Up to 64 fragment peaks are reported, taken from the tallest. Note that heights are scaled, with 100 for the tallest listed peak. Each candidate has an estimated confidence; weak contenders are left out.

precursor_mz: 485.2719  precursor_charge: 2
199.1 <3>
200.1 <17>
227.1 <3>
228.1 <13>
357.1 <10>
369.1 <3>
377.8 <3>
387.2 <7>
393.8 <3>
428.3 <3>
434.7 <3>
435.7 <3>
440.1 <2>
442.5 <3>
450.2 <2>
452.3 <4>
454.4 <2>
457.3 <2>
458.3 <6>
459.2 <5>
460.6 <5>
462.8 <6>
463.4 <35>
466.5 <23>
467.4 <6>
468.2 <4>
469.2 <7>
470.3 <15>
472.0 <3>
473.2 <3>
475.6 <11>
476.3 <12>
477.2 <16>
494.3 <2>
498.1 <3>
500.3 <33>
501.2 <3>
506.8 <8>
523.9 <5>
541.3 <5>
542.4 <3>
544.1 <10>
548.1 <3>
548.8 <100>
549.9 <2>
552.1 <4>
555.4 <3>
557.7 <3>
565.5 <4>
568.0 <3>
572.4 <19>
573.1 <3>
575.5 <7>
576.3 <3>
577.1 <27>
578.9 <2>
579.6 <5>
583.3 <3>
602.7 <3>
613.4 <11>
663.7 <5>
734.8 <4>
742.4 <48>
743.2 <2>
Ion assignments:
- 200.1: a2
- 228.1: b2
- 357.1: b3
- 452.3: b4-H2O
- 470.3: b4
- 476.3: p-H2O++
- 500.3: y4
- 501.2: y4 isotope
- 613.4: y5
- 742.4: y6
- 743.2: y6 isotope
Match: [Carbamidomethyl]-GIEIPEVR
Match confidence: favoured

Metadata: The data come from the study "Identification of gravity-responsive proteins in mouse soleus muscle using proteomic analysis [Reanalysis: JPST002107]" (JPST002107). Species sampled: Mus musculus. The proteins underwent trypsin digestion. Acquisition details: instrument LTQ Orbitrap Elite, fragmentation CID. Expect fragment mass errors of up to 0.5 m/z.